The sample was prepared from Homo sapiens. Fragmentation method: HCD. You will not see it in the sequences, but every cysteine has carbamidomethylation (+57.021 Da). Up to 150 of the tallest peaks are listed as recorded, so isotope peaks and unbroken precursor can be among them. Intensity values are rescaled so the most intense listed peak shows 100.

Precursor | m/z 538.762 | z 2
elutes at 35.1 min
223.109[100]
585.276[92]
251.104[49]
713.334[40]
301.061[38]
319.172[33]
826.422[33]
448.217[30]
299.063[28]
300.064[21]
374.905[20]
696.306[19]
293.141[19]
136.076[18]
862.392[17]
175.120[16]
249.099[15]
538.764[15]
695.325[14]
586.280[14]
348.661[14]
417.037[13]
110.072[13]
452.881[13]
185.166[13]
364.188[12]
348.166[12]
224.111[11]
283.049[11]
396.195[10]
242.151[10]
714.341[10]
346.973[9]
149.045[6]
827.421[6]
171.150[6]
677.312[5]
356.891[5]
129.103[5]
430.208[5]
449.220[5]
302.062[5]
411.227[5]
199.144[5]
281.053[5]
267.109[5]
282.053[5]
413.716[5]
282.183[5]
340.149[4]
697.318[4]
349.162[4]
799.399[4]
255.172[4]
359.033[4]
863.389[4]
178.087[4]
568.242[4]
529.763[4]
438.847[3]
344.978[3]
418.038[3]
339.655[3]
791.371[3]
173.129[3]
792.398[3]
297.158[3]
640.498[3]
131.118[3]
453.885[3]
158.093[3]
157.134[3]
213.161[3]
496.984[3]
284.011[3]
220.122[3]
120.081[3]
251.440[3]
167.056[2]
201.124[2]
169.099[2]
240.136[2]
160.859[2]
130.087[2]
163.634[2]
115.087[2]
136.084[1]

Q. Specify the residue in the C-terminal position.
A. Arginine (R)

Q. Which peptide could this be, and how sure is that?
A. SYLQHESGR
Posterior probability: 0.99

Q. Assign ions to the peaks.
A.
ion	m/z
H immonium	110.07
Y immonium	136.08
y(1)-NH3	158.09
y(1)	175.12
a(2)	223.11
a(2) iso1	224.11
internal LQ	242.15
internal HE-H2O	249.10
b(2)	251.10
internal HE	267.11
y(5)++	293.14
y(3)	319.17
y(6)-H2O++	348.17
y(6)-NH3++	348.66
y(6)-NH3++ iso1	349.16
b(3)	364.19
y(7)++	413.72
y(4)-H2O	430.21
y(4)	448.22
y(4) iso1	449.22
prec-H2O++	529.76
prec++	538.76
y(5)	585.28
y(5) iso1	586.28
y(6)-H2O	695.33
y(6)-NH3	696.31
y(6)	713.33
y(6) iso1	714.34
y(7)	826.42
y(7) iso1	827.42

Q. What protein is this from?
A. Mitochondrial chaperone BCS1 (BCS1L, Q9Y276), residues 82 to 90.

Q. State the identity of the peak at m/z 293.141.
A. The signal at m/z 293.141 corresponds to y(5)++, namely the last 5 residues (HESGR), charge 2+.

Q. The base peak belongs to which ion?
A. m/z 223.109 = a(2); the first 2 residues (SY), charge 1+, minus CO.